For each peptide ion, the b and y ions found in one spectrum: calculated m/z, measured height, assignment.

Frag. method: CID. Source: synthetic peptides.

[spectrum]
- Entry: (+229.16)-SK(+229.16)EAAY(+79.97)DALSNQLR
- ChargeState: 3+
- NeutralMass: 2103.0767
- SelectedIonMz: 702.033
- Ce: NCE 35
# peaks
288.2030: 3 [y2]
317.2022: 1 [b1]
337.7337: 3 [b2^2+]
365.7140: 1 [y6^2+]
402.2550: 27 [b3^2+]
416.2616: 12 [y3]
437.7736: 19 [b4^2+]
458.7460: 4 [y8^2+]
473.2921: 18 [b5^2+]
530.3045: 6 [y4]
594.8069: 11 [b6^2+]
615.7794: 5 [y10^2+]
617.3365: 18 [y5]
652.3204: 100 [b7^2+]
674.4601: 17 [b2]
687.8390: 26 [b8^2+]
715.8192: 3 [y12^2+]
730.4206: 13 [y6]
744.3810: 17 [b9^2+]
787.8970: 3 [b10^2+]
801.4577: 42 [y7]
803.5027: 5 [b3]
844.9185: 3 [b11^2+]
874.5399: 3 [b4]
894.4482: 2 [y13^2+]
908.9478: 10 [b12^2+]
916.4847: 12 [y8]
945.5770: 3 [b5]
965.4898: 19 [b13^2+]
1159.5143: 4 [y9]
1230.5514: 6 [y10]
1301.5885: 6 [y11]

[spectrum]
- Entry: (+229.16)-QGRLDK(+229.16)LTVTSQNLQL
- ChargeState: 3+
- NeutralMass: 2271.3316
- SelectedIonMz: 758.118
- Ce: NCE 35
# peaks
260.1605: 2 [y2]
358.2288: 4 [b1]
400.2348: 23 [b5^2+]
487.2875: 2 [y4]
578.8638: 8 [b6^2+]
615.3461: 2 [y5]
635.4058: 13 [b7^2+]
684.4354: 8 [b4]
685.9296: 10 [b8^2+]
702.3781: 13 [y6]
735.4639: 27 [b9^2+]
737.4456: 29 [y11^2+]
785.9877: 6 [b10^2+]
799.4623: 10 [b5]
829.5037: 8 [b11^2+]
893.5330: 25 [b12^2+]
902.4942: 2 [y8]
929.5516: 4 [y14^2+]
950.5544: 100 [b13^2+]
958.0623: 10 [y15^2+]
1007.0965: 85 [b14^2+]
1071.1257: 4 [b15^2+]
1473.8838: 4 [y11]

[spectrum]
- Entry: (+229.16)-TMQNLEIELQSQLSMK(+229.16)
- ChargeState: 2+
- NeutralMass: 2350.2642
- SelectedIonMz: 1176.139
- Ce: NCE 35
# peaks
331.2179: 2 [b1]
376.2757: 22 [y1]
507.3162: 11 [y2]
590.3170: 13 [b3]
594.3483: 33 [y3]
704.3599: 42 [b4]
707.4323: 7 [y4]
767.9210: 2 [y11^2+]
817.4440: 31 [b5]
835.4909: 5 [y5]
881.4846: 7 [y13^2+]
922.5229: 60 [y6]
945.5139: 7 [y14^2+]
946.4865: 100 [b6]
1011.0341: 13 [y15^2+]
1050.5815: 29 [y7]
1059.5706: 75 [b7]
1163.6655: 40 [y8]
1188.6132: 29 [b8]
1292.7081: 64 [y9]
1301.6973: 33 [b9]
1405.7922: 51 [y10]
1429.7559: 33 [b10]
1516.7878: 13 [b11]
1534.8348: 51 [y11]
1644.8464: 7 [b12]
1647.9188: 15 [y12]
1757.9305: 25 [b13]
1761.9618: 15 [y13]
1844.9625: 13 [b14]
1890.0204: 4 [y14]

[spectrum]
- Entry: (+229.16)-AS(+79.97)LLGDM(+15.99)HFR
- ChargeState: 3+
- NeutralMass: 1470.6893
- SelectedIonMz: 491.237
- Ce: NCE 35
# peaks
303.6445: 4 [y4^2+]
322.1874: 2 [y2]
389.6687: 7 [y6^2+]
446.2107: 1 [y7^2+]
459.2463: 100 [y3]
581.2897: 1 [b3]
694.3738: 2 [b4]
778.3301: 2 [y6]
866.4222: 1 [b6]

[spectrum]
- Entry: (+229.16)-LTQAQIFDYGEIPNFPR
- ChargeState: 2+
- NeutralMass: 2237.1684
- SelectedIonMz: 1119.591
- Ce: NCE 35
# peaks
343.2543: 4 [b1]
419.2401: 1 [y3]
444.3019: 5 [b2]
572.3605: 11 [b3]
630.3358: 43 [y5]
643.3976: 12 [b4]
743.4199: 36 [y6]
771.4562: 28 [b5]
872.4625: 3 [y7]
884.5403: 26 [b6]
929.4839: 13 [y8]
1031.6086: 17 [b7]
1092.5472: 100 [y9]
1146.6356: 71 [b8]
1207.5742: 19 [y10]
1309.6990: 12 [b9]
1354.6426: 34 [y11]
1366.7205: 4 [b10]
1467.7267: 19 [y12]
1495.7631: 36 [b11]
1595.7853: 11 [y13]
1608.8470: 42 [b12]
1666.8224: 14 [y14]
1794.8810: 6 [y15]
1819.9427: 3 [b14]
1895.9286: 17 [y16]
1967.0112: 3 [b15]

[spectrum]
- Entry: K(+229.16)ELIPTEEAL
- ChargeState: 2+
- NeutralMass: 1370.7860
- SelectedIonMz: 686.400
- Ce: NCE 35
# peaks
332.1816: 1 [y3]
487.3078: 3 [b2]
520.8131: 4 [b7^2+]
585.3344: 17 [b8^2+]
600.3918: 5 [b3]
620.8530: 58 [b9^2+]
659.3246: 82 [y6]
713.4759: 100 [b4]
772.4087: 3 [y7]
885.4928: 2 [y8]
911.5764: 2 [b6]
1040.6189: 6 [b7]

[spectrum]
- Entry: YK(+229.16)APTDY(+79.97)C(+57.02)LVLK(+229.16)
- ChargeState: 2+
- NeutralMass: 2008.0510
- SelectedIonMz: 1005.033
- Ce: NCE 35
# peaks
376.2757: 38 [y1]
489.3598: 42 [y2]
521.3285: 57 [b2]
552.7899: 2 [y6^2+]
574.7650: 16 [b7^2+]
588.4282: 15 [y3]
592.3656: 77 [b3]
610.3034: 2 [y7^2+]
654.7803: 2 [b8^2+]
660.8273: 2 [y8^2+]
689.4184: 5 [b4]
701.5123: 9 [y4]
709.3536: 2 [y9^2+]
711.3223: 6 [b9^2+]
744.8722: 3 [y10^2+]
760.8565: 5 [b10^2+]
790.4661: 12 [b5]
817.3986: 22 [b11^2+]
861.5429: 9 [y5]
905.4930: 94 [b6]
923.5011: 34 [y11^2+]
1104.5726: 65 [y6]
1148.5227: 4 [b7]
1219.5995: 9 [y7]
1308.5533: 3 [b8]
1320.6472: 17 [y8]
1417.7000: 100 [y9]
1421.6373: 9 [b9]
1488.7371: 43 [y10]
1520.7058: 28 [b10]
1633.7898: 26 [b11]